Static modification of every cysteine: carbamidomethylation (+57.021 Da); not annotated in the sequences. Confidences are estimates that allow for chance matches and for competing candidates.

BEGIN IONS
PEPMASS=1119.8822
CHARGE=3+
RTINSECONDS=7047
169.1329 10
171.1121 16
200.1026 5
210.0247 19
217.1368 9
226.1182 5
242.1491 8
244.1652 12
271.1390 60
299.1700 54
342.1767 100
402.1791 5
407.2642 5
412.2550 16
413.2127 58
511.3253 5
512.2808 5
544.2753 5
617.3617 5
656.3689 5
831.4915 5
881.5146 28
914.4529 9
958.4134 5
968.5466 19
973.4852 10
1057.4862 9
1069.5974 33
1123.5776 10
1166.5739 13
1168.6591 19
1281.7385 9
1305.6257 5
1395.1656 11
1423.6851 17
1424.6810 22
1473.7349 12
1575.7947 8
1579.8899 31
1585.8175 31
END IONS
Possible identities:
* [Carbamyl]-VQAAVGPMTESLGQGQGQAAKDYIEELQGNPK (40%)
Observed mass: 3356.625 Da
Peak assignments: int. AV at 171.11, int. QA at 200.10, int. LQ at 242.15, y2 at 244.17, b2 at 271.14, int. LGQ at 299.17, b3 at 342.18, b4 at 413.21, b5 at 512.28, y6 at 656.37, y8 at 914.45, y18++ at 973.49, y11 at 1305.63, y26++ at 1395.17, y27++ at 1423.69, y14 at 1575.79

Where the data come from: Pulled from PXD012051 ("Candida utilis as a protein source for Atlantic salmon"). The sample material stems from Salmo salar. Conditions of this sample: material: blood plasma. The digestion used trypsin. MS/MS acquired on Q Exactive.